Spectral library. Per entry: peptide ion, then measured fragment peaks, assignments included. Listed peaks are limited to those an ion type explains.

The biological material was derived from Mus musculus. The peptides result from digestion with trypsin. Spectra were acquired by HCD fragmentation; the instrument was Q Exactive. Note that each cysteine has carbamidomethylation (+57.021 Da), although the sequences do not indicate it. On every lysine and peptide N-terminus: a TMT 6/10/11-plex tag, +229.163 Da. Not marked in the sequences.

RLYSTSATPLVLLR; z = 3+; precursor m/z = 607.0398
136.076 211 imm. Y
158.093 100 y1-NH3
175.119 818 y1
183.149 328 PL-CO internal
193.640 164 b1^2+
211.144 404 PL internal
230.170 455 intact tag
271.176 132 y2-NH3
288.203 130 y2
310.212 177 PLV internal
355.750 127 y6^2+
375.229 109 b4^2+
384.261 58 y3-NH3
401.287 136 y3
423.297 129 PLVL internal
460.264 189 b6-H2O^2+
469.269 378 b6^2+
482.329 130 b2-NH3
500.356 372 y4
504.787 217 b7^2+
546.306 210 b8-H2O^2+
555.311 366 b8^2+
601.035 96 precursor-H2O^3+
613.440 449 y5
645.392 130 b3-NH3
660.380 212 b10^2+
709.915 130 b11^2+
710.493 999 y6
732.424 101 b4-NH3
811.540 199 y7
882.576 114 y8
937.530 132 b6
980.571 152 a7
1008.567 107 b7
1081.619 154 a8
1091.602 99 b8-H2O
1109.613 130 b8
Reliability: 0.99